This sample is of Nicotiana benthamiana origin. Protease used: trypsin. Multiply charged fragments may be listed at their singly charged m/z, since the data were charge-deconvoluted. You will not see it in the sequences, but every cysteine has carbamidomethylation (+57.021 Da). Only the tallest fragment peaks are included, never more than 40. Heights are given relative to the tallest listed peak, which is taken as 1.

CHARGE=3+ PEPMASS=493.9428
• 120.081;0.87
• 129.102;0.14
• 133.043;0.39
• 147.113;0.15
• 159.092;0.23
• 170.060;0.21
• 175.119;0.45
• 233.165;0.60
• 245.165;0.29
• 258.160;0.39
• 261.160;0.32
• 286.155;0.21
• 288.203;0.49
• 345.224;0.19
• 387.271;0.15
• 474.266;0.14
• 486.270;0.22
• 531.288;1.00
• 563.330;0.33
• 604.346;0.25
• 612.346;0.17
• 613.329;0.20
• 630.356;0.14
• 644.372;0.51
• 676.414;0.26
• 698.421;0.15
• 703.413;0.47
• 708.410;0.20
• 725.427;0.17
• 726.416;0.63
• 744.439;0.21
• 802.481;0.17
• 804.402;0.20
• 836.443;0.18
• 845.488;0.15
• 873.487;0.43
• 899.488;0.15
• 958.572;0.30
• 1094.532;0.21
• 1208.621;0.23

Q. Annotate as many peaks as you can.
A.
y1	175.119
y3	345.224
y4	474.266
y5	531.288
y6	644.372
y7	804.402
b5	563.330
b6	676.414
b7	836.443
Imm-C(cam)	133.043

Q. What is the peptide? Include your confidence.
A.
1) QHLALLCLGEIGR (0.99)

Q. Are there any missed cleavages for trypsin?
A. No.

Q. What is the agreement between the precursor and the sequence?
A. The theoretical value, m/z 493.9415, yields a relative error of +2.6 ppm.

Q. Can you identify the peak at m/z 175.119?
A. You are looking at y1 at m/z 175.119, which corresponds to the last residue (R), charge 1+.